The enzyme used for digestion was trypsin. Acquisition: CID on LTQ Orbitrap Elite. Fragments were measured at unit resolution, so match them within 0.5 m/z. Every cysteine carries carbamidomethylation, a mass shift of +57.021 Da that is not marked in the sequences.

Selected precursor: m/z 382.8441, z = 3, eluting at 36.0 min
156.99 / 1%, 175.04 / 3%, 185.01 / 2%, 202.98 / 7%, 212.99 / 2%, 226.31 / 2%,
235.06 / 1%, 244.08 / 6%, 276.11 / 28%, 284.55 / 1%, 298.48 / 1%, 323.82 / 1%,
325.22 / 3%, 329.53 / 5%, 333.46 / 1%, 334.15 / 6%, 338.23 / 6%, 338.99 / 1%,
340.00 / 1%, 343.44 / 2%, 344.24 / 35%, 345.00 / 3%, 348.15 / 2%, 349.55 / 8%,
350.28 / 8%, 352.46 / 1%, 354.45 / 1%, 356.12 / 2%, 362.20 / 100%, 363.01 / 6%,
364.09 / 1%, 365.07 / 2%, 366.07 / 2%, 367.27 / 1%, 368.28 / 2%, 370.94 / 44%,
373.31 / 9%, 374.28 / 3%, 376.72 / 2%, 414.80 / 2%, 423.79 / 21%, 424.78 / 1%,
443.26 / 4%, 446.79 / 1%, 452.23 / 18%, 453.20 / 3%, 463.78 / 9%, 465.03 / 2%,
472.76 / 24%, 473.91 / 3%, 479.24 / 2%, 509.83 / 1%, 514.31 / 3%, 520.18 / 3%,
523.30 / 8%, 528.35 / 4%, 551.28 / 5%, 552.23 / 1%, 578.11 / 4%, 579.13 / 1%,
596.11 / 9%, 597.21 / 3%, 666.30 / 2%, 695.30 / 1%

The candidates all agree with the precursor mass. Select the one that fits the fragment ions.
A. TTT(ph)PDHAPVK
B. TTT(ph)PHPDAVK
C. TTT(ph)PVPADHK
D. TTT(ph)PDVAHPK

Selected: D, TTT(ph)PDVAHPK.

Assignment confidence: 99%
Fragment annotation: 175.04 is a2+, 185.01 is b2-H2O+, 202.98 is b2+, 244.08 is y2+, 276.11 is y5++, 350.28 is prec-H3PO4+++, 373.31 is y7-H2O++, 423.79 is y8-H3PO4++, 452.23 is y4+, 453.20 is y4+ M+1, 463.78 is y8-H2O++, 472.76 is y8++, 523.30 is y9++, 551.28 is y5+, 552.23 is y5+ M+1, 578.11 is b5-H2O+, 579.13 is b5-H2O+ M+1, 596.11 is b5+, 666.30 is y6+